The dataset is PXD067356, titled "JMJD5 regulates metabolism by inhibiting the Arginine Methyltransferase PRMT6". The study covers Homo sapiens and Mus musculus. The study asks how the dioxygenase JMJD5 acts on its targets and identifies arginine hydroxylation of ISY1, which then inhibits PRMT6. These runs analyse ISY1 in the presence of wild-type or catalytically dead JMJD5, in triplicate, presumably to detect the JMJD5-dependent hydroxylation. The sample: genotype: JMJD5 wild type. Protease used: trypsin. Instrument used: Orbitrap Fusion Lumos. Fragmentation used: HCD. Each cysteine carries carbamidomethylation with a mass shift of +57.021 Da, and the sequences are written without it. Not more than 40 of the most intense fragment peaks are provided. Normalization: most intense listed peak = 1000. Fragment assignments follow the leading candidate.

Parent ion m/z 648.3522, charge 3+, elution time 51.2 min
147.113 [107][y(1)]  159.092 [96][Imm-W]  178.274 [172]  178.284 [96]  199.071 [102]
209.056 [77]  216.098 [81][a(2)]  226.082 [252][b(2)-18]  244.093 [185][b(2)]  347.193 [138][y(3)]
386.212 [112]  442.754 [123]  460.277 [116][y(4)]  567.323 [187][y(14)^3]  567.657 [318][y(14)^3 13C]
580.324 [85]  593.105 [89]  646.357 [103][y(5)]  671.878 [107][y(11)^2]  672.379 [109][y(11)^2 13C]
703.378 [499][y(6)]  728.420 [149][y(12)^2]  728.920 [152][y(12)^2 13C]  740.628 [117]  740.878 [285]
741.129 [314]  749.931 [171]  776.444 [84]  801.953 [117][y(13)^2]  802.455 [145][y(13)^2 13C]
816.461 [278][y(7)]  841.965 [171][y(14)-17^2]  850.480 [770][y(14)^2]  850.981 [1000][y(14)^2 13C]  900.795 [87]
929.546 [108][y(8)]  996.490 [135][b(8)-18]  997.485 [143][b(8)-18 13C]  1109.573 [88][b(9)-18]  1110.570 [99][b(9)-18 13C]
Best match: ENPFLRQELLGWLAEK - firm
Modifications: none
Molecular formula: C90H139N23O25
Precursor error: +1.8 ppm
Residues the ladder does not order: E1-N2, R6-E8, A14-E15